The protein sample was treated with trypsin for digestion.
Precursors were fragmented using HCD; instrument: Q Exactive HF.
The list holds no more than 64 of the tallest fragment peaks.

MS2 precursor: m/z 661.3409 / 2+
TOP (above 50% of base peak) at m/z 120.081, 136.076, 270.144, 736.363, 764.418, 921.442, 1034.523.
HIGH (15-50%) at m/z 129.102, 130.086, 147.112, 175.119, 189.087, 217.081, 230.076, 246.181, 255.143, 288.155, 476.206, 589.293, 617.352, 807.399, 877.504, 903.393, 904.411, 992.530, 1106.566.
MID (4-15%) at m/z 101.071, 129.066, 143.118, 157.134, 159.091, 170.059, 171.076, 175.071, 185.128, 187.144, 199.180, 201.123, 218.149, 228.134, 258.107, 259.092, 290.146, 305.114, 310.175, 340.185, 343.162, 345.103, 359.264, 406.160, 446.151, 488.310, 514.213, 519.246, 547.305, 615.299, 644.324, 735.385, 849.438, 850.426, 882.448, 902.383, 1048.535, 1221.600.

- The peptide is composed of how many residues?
  12 amino acid residues.

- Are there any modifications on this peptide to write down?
  No, there is none to report.

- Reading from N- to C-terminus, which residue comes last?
  R, arginine.

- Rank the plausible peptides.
  SSIINAFIGEDR
Probability correct: 0.99

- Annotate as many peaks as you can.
  921.44 -> y8 | 270.14 -> b3-H2O | 1034.52 -> y9 | 120.08 -> immonium F | 736.36 -> y6 | 807.40 -> y7 | 476.21 -> y4 | 589.29 -> y5 | 175.12 -> y1 | 288.16 -> b3 | 904.41 -> y8-NH3 | 290.15 -> y2 | 228.13 -> internal IN | 175.07 -> b2 | 201.12 -> internal SI